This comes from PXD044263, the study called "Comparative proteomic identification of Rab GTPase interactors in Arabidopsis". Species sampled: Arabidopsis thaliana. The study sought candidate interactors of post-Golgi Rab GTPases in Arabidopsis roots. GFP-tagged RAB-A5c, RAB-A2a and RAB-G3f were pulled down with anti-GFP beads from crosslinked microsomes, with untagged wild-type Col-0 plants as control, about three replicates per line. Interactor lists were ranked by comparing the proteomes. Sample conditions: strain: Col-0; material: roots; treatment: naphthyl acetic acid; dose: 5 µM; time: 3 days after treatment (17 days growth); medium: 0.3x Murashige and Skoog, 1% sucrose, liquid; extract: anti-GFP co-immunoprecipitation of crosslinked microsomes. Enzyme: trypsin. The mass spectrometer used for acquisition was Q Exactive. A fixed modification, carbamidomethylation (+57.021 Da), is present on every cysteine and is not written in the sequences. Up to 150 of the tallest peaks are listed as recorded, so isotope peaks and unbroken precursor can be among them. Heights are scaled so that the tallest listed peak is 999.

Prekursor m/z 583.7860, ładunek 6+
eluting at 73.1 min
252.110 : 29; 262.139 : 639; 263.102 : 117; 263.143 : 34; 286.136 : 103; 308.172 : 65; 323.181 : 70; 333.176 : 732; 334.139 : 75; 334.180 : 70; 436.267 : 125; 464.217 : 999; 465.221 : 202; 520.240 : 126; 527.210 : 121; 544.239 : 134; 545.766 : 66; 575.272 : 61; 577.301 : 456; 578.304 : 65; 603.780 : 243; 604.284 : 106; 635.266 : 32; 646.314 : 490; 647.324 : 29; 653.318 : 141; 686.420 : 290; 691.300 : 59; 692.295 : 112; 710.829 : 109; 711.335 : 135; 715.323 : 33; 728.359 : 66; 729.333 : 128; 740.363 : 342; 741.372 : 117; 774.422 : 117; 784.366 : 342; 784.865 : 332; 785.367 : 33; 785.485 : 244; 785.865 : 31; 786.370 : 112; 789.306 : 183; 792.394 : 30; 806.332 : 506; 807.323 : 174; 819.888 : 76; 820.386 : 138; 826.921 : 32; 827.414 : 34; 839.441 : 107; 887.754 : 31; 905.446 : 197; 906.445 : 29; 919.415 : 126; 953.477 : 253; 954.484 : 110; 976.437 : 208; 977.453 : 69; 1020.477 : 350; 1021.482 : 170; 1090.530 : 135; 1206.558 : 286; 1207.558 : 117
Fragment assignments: [(262.139, "y2 +DK"), (333.176, "y3 +A"), (464.217, "y4 +M"), (577.301, "y5 +I"), (740.363, "y6 +Y"), (839.441, "y7 +V"), (953.477, "y8 +N"), (1090.530, "y9 +H"), (545.766, "y9++"), (646.314, "y11++ +NS"), (286.136, "b3 +GID"), (976.437, "b9"), (252.110, "internal HN"), (263.102, "internal DF"), (308.172, "internal LGH"), (323.181, "internal GHK"), (436.267, "internal LGHK"), (520.240, "internal DFKE"), (263.143, "y2 M+1"), (334.180, "y3 M+1"), (465.221, "y4 M+1"), (578.304, "y5 M+1"), (741.372, "y6 M+1"), (954.484, "y8 M+1")]
Sequence: GIDFKEDGNILGHKLEYNYNSHNVYIMADK
Est. probability: 90%
PTMs: none | Theoretical neutral mass: 3496.6722 Da | Matched intensity: 50% | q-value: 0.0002 | Protein match: Green fluorescent protein (GFP, P42212) | Protein positions: 127-156 | Taxon: Aequorea victoria